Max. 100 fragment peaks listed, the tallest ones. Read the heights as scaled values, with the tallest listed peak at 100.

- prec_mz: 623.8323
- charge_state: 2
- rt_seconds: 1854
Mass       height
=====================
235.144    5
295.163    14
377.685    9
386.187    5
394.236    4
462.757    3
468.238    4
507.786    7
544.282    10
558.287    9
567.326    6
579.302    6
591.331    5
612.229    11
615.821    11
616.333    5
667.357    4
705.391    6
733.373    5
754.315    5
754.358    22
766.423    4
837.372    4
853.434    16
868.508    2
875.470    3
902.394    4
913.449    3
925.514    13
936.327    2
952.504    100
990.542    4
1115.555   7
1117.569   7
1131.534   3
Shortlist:
  WAQRPDVVYL	99%
Chemical formula: C59H87N15O15 | Precursor mass error: -0.4 ppm | Share of listed intensity explained: 59% | Bond coverage: 6 of 9 | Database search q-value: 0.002 | Cleavage: one end was not made by the enzyme | Residues whose order the peaks leave open: W1-Q3, P5-D6
Peak labels: 295.163 -> y2, 377.685 -> b6²⁺, 386.187 -> b3, 394.236 -> y3, 468.238 -> b8-NH3²⁺, 558.287 -> b9²⁺, 705.391 -> y6, 754.358 -> b6, 853.434 -> b7, 952.504 -> b8, 1115.555 -> b9

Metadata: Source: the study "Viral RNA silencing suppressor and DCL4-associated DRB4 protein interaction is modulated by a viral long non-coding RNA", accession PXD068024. The analysed material came from Nicotiana benthamiana. Agroinfiltrated leaves; biotin 200 µM for 6 h; RIPA lysis, desalting, streptavidin bead enrichment, on-bead trypsin digestion; nanoElute 2 with timsTOF Pro 2, DDA. Anti-Flag immunoprecipitation runs on Q Exactive Plus. Conditions of this sample: material: leaf; treatment: TurboID-EYFP-p14 (bait); extract: streptavidin enrichment of biotinylated proteins; dose: 200 µM biotin; time: 40 h post-infiltration plus 6 h biotin; method: timsTOF Pro 2, DDA. Digest: trypsin.